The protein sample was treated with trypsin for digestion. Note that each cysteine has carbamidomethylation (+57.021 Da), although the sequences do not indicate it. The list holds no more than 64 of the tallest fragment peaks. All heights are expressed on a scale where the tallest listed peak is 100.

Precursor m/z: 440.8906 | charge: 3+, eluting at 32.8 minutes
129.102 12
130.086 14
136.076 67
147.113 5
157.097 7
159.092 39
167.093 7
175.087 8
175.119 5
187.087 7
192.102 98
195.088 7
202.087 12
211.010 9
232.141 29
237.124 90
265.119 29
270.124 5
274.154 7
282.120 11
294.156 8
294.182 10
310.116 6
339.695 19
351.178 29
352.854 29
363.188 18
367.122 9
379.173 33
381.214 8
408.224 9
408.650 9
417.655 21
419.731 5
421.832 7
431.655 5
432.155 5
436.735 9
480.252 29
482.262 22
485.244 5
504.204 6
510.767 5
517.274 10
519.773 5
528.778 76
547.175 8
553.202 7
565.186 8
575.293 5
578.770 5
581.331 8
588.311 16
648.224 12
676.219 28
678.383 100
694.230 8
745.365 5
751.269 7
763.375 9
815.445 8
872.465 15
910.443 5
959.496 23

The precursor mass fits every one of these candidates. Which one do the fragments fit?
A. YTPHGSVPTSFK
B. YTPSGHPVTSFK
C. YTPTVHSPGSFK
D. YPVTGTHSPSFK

YTPSGHPVTSFK, option B. Count of matched b and y ions: 10 for A, 15 for B, 7 for C and 3 for D.

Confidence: 0.99
Ion assignments: 678.383 -> y6, 237.124 -> a2, 528.778 -> y10 2+, 136.076 -> immonium Y, 379.173 -> int PSGH, 265.119 -> b2, 352.854 -> y10 3+, 480.252 -> y9 2+, 959.496 -> y9, 482.262 -> y4, 339.695 -> y6 2+, 872.465 -> y8, 130.086 -> y1-NH3, 129.102 -> y1-H2O, 282.120 -> int SGH, 294.182 -> y2, 436.735 -> y8 2+, 408.224 -> y7 2+, 381.214 -> y3, 815.445 -> y7, 581.331 -> y5, 167.093 -> int GH-CO, 195.088 -> int GH, 519.773 -> y10-H2O 2+, 578.770 -> b11-H2O 2+, 147.113 -> y1, 575.293 -> int PSGHPV